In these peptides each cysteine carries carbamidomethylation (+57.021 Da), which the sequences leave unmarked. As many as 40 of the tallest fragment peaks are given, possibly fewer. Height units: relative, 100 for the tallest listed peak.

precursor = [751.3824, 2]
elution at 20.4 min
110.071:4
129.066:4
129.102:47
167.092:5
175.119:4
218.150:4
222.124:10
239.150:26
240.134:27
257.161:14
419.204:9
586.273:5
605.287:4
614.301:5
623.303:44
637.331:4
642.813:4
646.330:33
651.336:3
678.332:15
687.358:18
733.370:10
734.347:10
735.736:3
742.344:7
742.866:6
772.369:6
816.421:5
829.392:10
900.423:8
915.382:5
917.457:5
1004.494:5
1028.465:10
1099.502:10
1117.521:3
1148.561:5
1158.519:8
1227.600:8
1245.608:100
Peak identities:
218.150	y2
816.421	y8
1004.494	y10
1148.561	y12
1245.608	y13
623.303	y13(2+)
257.161	b2
586.273	b12(2+)
642.813	b13(2+)
678.332	b14(2+)
129.102	y1-H2O
1227.600	y13-H2O
614.301	y13-H2O(2+)
239.150	b2-H2O
240.134	b2-NH3
742.866	prec-NH3(2+)
110.071	immonium H
Matches:
1) KQPGSSTSSSSHLAK	confident
Molecular formula: C61H104N20O24 | Theoretical neutral mass: 1500.7532 Da | Explained intensity: 63% | Bond coverage: 7 of 14 | Organism: Homo sapiens | Stretches of unproven order: K1-Q2, G4-S5, S6-T7, S8-H12

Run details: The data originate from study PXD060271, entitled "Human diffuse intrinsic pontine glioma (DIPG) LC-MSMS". Sample organism: Homo sapiens. Sample details: material: cells; extract: anti-Flag immunoprecipitation. Enzyme used for proteolysis: trypsin. The mass spectrometer used was Q Exactive HF, with HCD as the fragmentation method.